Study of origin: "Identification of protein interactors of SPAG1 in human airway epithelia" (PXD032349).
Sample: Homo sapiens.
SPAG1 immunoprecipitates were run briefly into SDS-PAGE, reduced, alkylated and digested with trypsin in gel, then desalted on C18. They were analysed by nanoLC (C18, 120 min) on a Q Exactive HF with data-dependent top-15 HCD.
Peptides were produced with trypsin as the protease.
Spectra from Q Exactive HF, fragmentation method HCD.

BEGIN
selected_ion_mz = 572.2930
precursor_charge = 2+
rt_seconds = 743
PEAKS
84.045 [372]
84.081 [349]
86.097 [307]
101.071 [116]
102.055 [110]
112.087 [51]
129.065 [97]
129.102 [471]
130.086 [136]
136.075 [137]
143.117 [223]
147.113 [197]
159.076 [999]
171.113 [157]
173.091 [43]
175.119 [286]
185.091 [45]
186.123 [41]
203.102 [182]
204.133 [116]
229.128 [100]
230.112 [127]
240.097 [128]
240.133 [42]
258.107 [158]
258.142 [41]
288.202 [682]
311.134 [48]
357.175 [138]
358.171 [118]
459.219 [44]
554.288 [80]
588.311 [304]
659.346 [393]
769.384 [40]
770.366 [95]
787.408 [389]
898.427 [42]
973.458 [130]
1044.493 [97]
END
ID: VAE(cam)QAANDLR
P(correct): 90%
Monoisotopic mass: 1142.5680 Da; Precursor mass error: +3.0 ppm; Backbone bonds with an ion: 7 of 9; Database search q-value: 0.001; Precursor neutral mass: 1142.571 Da
Ions assigned:
175.12  y1
288.20  y2
588.31  y5
659.35  y6
787.41  y7
973.46  y8
1044.49  y9
171.11  b2
357.18  b3
769.38  y7-H2O
770.37  y7-NH3
143.12  a2
230.11  int. AE(cam)-CO
240.10  int. AE(cam)-H2O
258.11  int. AE(cam)
84.05  immonium Q-NH3
86.10  immonium L/I
101.07  immonium Q
112.09  immonium R-NH3